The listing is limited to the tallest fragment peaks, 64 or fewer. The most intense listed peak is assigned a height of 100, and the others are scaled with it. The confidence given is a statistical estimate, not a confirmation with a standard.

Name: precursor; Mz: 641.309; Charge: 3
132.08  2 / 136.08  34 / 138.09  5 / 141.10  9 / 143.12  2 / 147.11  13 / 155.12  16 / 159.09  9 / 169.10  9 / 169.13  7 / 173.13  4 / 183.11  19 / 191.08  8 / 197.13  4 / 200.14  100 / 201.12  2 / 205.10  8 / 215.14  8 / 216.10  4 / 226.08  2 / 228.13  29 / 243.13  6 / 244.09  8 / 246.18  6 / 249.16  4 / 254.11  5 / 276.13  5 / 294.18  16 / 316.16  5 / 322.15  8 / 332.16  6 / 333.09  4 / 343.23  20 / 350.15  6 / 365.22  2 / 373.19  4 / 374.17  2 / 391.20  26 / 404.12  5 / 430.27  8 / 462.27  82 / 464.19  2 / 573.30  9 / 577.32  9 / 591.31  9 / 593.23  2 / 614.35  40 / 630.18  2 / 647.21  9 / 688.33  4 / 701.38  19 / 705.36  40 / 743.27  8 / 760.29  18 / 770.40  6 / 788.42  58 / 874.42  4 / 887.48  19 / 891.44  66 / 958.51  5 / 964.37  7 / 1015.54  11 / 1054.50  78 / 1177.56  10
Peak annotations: 147.11 y1 +K; 246.18 y2 +V; 343.23 y3 +P; 430.27 y4 +S; 614.35 y6 +PS; 701.38 y7 +S; 788.42 y8 +S; 887.48 y9 +V; 958.51 y10 +A; 1015.54 y11 +G; 244.09 b2 +NE; 404.12 b3 +C[Carbamidomethyl]; 647.21 b6 +DGA; 760.29 b7 +L; 964.37 b9 +FG; 770.40 y8-18; 573.30 y12-17^2+; 226.08 b2-18; 630.18 b6-17; 743.27 b7-17; 216.10 a2; 228.13 internal GAV; 276.13 internal FGA; 333.09 internal C[Carbamidomethyl]DG
What it could be:
1) NEC[Carbamidomethyl]DGALFGAVSSPSSPVK 90%
Modifications: carbamidomethylation on C3 | Molecular formula: C81H128N22O30S | Calculated mass: 1920.8887 Da | Backbone bonds with an ion: 14 of 18 | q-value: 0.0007 | Protein's organism: Verticillium dahliae | Order taken from the database: N1-E2, D4-A6, P14-S15

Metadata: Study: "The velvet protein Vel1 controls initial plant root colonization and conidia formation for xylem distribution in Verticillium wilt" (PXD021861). Sample from Verticillium dahliae JR2. Conditions of this sample: strain: JR2; material: mycelium; medium: potato dextrose medium; time: 72 h growth; extract: GFP-Trap affinity pull-down. Proteins were proteolysed with trypsin. Instrument used: Q Exactive HF. Fragment m/z values are singly charged equivalents where a charge could be assigned, and as recorded otherwise.